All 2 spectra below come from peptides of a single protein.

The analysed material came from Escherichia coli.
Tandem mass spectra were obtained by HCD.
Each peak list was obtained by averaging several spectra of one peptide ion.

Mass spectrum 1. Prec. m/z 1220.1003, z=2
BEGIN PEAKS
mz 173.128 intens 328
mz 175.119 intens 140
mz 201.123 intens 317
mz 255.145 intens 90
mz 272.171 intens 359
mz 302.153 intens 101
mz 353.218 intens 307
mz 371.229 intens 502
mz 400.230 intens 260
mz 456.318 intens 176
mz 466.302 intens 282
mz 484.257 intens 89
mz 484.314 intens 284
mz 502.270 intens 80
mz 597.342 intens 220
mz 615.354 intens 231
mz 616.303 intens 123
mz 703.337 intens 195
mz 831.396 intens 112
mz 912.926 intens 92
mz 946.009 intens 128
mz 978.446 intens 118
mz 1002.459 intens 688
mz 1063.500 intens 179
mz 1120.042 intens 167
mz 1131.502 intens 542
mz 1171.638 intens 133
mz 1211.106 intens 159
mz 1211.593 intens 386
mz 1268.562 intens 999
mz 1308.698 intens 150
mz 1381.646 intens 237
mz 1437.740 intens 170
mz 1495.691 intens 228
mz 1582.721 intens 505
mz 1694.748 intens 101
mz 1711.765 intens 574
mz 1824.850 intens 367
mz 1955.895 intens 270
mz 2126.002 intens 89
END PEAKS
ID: SIIGLMIESNIHEGNQSSEQPR
Reliability: confident
Assignments:
173.128,a2
175.119,y1
201.123,b2
255.145,y2-NH3
272.171,y2
302.153,internal GLM
353.218,b4-H2O
371.229,b4
400.230,y3
456.318,a5
466.302,b5-H2O
484.314,b5
597.342,b6-H2O
615.354,b6
616.303,y5
703.337,y6
831.396,y7
912.926,y16(2+)
978.446,y17(2+)
1002.459,y9
1063.500,y19(2+)
1120.042,y20(2+)
1131.502,y10
1171.638,b11
1211.593,prec-NH3(2+)
1268.562,y11
1308.698,b12
1381.646,y12
1437.740,b13
1495.691,y13
1582.721,y14
1694.748,y15-NH3
1711.765,y15
1824.850,y16
1955.895,y17
2126.002,y19

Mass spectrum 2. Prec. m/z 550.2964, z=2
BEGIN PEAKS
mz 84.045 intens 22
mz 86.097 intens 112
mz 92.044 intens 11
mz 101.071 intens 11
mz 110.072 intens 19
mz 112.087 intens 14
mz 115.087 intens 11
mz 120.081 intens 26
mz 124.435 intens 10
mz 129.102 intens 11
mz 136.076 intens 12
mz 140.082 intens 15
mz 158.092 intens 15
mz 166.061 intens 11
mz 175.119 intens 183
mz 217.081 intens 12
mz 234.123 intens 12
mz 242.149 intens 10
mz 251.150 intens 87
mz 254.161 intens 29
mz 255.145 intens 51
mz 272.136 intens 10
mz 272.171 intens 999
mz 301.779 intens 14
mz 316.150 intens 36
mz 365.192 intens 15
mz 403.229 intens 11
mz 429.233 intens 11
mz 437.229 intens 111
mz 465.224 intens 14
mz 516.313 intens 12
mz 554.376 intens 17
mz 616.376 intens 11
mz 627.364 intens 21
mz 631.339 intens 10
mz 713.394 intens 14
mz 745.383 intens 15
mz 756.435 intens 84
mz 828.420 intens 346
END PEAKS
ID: SDIIAGRDPR
Reliability: confident
Assignments:
86.097,immonium L/I
112.087,immonium R-NH3
158.092,y1-NH3
175.119,y1
242.149,internal IAG
254.161,y2-H2O
255.145,y2-NH3
272.136,internal RD
272.171,y2
316.150,b3
429.233,b4
713.394,b7
828.420,b8

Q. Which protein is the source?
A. Phospho-2-dehydro-3-deoxyheptonate aldolase, Tyr-sensitive (aroF, P00888).

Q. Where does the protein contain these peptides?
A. SDIIAGRDPR (45-54), SIIGLMIESNIHEGNQSSEQPR (296-317).

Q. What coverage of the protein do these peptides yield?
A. The protein has 356 residues and they cover 32 of them (9%).